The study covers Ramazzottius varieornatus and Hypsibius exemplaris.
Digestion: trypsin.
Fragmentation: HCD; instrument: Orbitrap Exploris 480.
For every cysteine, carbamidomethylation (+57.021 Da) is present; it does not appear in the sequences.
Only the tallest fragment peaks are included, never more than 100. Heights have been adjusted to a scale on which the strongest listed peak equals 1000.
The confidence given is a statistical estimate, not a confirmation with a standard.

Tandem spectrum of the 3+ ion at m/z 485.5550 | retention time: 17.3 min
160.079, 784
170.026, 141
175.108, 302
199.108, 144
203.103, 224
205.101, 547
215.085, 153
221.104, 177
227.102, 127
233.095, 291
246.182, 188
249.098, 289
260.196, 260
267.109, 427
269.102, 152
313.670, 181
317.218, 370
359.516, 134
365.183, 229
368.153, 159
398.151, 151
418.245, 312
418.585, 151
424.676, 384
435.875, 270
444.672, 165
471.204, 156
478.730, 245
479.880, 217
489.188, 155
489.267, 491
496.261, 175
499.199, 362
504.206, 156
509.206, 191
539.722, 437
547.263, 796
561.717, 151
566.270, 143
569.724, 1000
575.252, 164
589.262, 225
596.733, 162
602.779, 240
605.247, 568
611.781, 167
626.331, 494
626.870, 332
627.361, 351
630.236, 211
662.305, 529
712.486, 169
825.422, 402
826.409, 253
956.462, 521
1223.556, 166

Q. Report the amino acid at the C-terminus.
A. Lysine, symbol K.

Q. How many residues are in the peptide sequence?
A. 13 residues long.

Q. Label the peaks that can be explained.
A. 246.182 [y2 +VK] | 317.218 [y3 +A] | 489.267 [y5 +GD] | 626.331 [y6 +H] | 313.670 [y6^2] | 825.422 [y8 +AQ] | 956.462 [y9 +M] | 478.730 [y9^2] | 547.263 [y10^2 +H] | 611.781 [y11^2 +E] | 662.305 [y12^2 +T] | 233.095 [b2 +MT] | 499.199 [b4 +EH] | 630.236 [b5 +M] | 569.724 [b10^2] | 605.247 [b11^2 +A] | 602.779 [y11-H2O^2] | 215.085 [b2-H2O] | 596.733 [b11-NH3^2] | 205.101 [a2] | 471.204 [a4] | 479.880 [parent-NH3^3] | 249.098 [internal EH-H2O] | 267.109 [internal EH] | 398.151 [internal EHM]

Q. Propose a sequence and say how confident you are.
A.
- MTEHMAQHGDAVK	firm, 99%

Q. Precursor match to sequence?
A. Theoretical m/z 485.5553; mass error -0.7 ppm.